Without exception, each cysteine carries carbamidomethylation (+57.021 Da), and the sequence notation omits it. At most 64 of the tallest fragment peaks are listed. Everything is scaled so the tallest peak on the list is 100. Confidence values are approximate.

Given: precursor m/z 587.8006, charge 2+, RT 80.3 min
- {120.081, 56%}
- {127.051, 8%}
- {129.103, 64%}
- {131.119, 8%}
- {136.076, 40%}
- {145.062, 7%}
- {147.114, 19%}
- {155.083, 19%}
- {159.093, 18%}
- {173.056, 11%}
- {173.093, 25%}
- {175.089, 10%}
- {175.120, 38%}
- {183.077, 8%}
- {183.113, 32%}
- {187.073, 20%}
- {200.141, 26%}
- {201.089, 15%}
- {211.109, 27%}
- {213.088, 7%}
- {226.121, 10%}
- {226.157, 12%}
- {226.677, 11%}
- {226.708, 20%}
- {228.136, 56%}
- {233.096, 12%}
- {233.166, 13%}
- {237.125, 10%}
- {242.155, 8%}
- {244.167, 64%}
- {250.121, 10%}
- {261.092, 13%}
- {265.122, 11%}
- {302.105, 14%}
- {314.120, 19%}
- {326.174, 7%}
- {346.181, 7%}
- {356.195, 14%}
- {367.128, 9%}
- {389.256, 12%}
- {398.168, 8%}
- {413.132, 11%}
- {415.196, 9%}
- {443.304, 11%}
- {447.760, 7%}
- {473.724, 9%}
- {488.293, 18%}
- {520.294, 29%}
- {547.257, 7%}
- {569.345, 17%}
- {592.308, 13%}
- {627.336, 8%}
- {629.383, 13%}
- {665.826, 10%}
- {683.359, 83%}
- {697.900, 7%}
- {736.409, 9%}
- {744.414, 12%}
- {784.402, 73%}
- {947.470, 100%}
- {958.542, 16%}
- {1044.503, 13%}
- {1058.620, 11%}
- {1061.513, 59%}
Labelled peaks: y7 = 947.470, y5 = 683.359, y6 = 784.402, y8 = 1061.513, b2 = 228.136, immonium Y = 136.076, y1 = 175.120, y4 = 520.294, b2-NH3 = 211.109, a2 = 200.141, y3 = 389.256, internal-MLT = 346.181
Best hit: INYTYMLTR
Match confidence: 0.99
Mods: none
Molecular formula: C53H83N13O15S
Mass error: +1.2 ppm
Matched intensity: 41%
Taxon: Homo sapiens
Neutral mass: 1173.587 Da
Order not shown by the fragments: L7-T8

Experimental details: Biological source: Homo sapiens. The sample: strain: HEK293T; material: nuclear extract; extract: pull-down with biotinylated G4-containing core promoter DNA; treatment: vehicle (DMSO). The sample was digested using trypsin. MS/MS on Orbitrap Exploris 480, fragmentation by HCD.